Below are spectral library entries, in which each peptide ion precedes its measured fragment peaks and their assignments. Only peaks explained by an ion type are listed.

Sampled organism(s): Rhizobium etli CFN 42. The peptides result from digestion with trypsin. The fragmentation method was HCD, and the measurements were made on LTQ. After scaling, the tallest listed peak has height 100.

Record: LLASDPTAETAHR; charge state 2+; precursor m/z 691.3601
    (110.0718,2) H immonium
    (112.0875,1) R-NH3 immonium
    (157.1095,1) y1-H2O
    (159.0770,2) AS internal
    (175.1198,18) y1
    (185.1283,1) LA internal
    (199.1813,48) a2
    (227.1764,47) b2
    (256.0940,6) ASD-H2O internal
    (274.1048,3) ASD internal
    (298.2139,14) b3
    (312.1794,2) y2
    (367.2357,2) b4-H2O
    (383.2164,2) y3
    (387.1883,4) LASD internal
    (432.7220,4) y8-H2O++
    (441.7265,24) y8++
    (482.2622,3) b5-H2O
    (484.2652,9) y4
    (499.2393,6) y9++
    (500.2740,8) b5
    (542.7575,2) y10++
    (569.2726,6) y11-H2O++
    (578.2751,11) y11++
    (613.3074,11) y5
    (634.8202,3) y12++
    (684.3461,7) y6
    (785.3918,7) y7
    (864.4370,2) y8-H2O
    (882.4463,100) y8
    (997.4706,19) y9
    (1084.5072,24) y10
    (1138.5206,2) y11-NH3
    (1155.5425,40) y11
Certainty: high

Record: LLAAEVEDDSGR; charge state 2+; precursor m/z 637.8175
    (115.0871,4) AA-CO internal
    (143.0822,5) AA internal
    (157.1342,4) LA-CO internal
    (173.0928,5) AE-CO internal
    (175.1199,20) y1
    (185.1295,4) LA internal
    (199.1814,61) a2
    (201.0880,8) AE internal
    (227.1766,46) b2
    (256.1669,4) LAA internal
    (272.1255,8) AAE internal
    (298.2140,23) b3
    (319.1737,10) y3
    (371.1949,4) AAEV internal
    (385.2098,6) LAAE internal
    (434.2021,11) y4
    (498.2948,4) b5
    (549.2286,11) y5
    (660.2634,4) y6-H2O
    (678.2716,34) y6
    (777.3408,43) y7
    (888.3745,9) y8-H2O
    (906.3837,38) y8
    (977.4213,49) y9
    (1048.4589,100) y10
    (1161.5365,7) y11
Certainty: high

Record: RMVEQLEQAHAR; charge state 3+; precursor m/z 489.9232
    (110.0721,13) H immonium
    (158.0933,4) y1-NH3
    (175.1199,50) y1
    (192.1124,8) y3++
    (246.1574,18) y2
    (283.1454,7) y5-NH3++
    (288.1489,7) b2
    (322.6651,11) b5++
    (347.1768,12) y6-H2O++
    (359.2235,4) a3
    (361.1848,8) y9+++
    (366.1898,4) y3-NH3
    (383.2168,31) y3
    (387.2194,24) b3
    (437.2245,4) y4-NH3
    (454.2545,43) y4
    (483.9198,5) parent-H2O+++
    (484.2501,10) parent-NH3+++
    (488.2674,6) a4
    (516.2622,54) b4
    (565.2849,17) y5-NH3
    (582.3134,73) y5
    (616.3248,10) a5
    (627.2950,5) b5-NH3
    (644.3218,100) b5
    (656.3365,5) y11++
    (693.3458,13) y6-H2O
    (694.3280,11) y6-NH3
    (711.3563,56) y6
    (729.4118,16) a6
    (740.3795,7) b6-NH3
    (757.4059,37) b6
    (824.4415,17) y7
    (858.4544,5) a7
    (869.4222,5) b7-NH3
    (886.4494,27) b7
    (1014.5009,5) b8
    (1085.5444,5) b9
Certainty: high

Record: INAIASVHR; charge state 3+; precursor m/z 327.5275
    (110.0720,10) H immonium
    (112.0877,1) R-NH3 immonium
    (141.0667,12) AS-H2O internal
    (156.5934,2) y2++
    (157.1098,1) y1-H2O
    (157.1344,30) AI-CO internal
    (158.0933,37) y1-NH3
    (159.0775,1) AS internal
    (175.1199,40) y1
    (185.1295,9) AI internal
    (186.0883,22) NA internal
    (200.1405,2) a2
    (206.1280,2) y3++
    (211.1088,4) b2-NH3
    (228.1354,6) b2
    (237.1363,2) VH internal
    (249.6441,5) y4++
    (271.1776,3) a3
    (276.1567,1) y5-H2O++
    (281.1619,2) b3-H2O
    (282.1463,7) b3-NH3
    (285.1629,8) y5++
    (294.1686,2) y2-H2O
    (295.1528,13) y2-NH3
    (299.1729,11) b3
    (306.1583,1) SVH-H2O internal
    (312.1794,18) y2
    (324.1683,2) SVH internal
    (394.2227,3) y3-NH3
    (395.2045,4) ASVH internal
    (411.2484,11) y3
    (481.2520,4) y4-NH3
    (498.2807,40) y4
    (551.3074,7) y5-H2O
    (552.2902,8) y5-NH3
    (569.3181,100) y5
    (664.3928,1) y6-H2O
    (665.3783,2) y6-NH3
    (682.4028,24) y6
    (753.4391,3) y7
Certainty: high

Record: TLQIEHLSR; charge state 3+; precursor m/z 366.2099
    (110.0719,27) H immonium
    (158.0930,9) y1-NH3
    (175.1197,44) y1
    (187.1449,100) a2
    (197.1292,25) b2-H2O
    (215.1402,11) b2
    (256.6516,27) y4++
    (262.1520,26) y2
    (312.1683,10) y5-H2O++
    (321.1736,6) y5++
    (375.2365,34) y3
    (377.7145,5) y6++
    (380.1950,7) IEH internal
    (432.7393,32) y7-H2O++
    (433.2327,35) y7-NH3++
    (512.2955,39) y4
    (623.3277,8) y5-H2O
    (641.3389,51) y5
    (754.4229,22) y6
Certainty: high

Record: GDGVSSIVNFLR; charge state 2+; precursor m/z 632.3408
    (120.0815,2) F immonium
    (129.1028,8) GV-CO internal
    (157.0979,1) GV internal
    (173.0566,4) b2
    (173.1294,5) SI-CO internal
    (175.1199,8) y1
    (187.1087,1) VS internal
    (201.1242,3) SI internal
    (212.0676,1) b3-H2O
    (226.1198,2) GVS-H2O internal
    (230.0784,14) b3
    (244.1304,2) GVS internal
    (288.2037,2) y2
    (301.1522,15) a4
    (311.1360,2) b4-H2O
    (329.1473,5) b4
    (388.1850,3) a5
    (398.1685,3) b5-H2O
    (416.1800,2) b5
    (435.2738,3) y3
    (485.2020,2) b6-H2O
    (532.2907,2) y4-NH3
    (549.3170,12) y4
    (598.2872,1) b7-H2O
    (616.2966,1) b7
    (623.3378,2) parent-H2O++
    (648.3859,28) y5
    (761.4705,14) y6
    (848.5029,28) y7
    (917.5266,4) y8-H2O
    (935.5350,100) y8
    (1034.5962,1) y9
    (1091.6270,3) y10
Certainty: high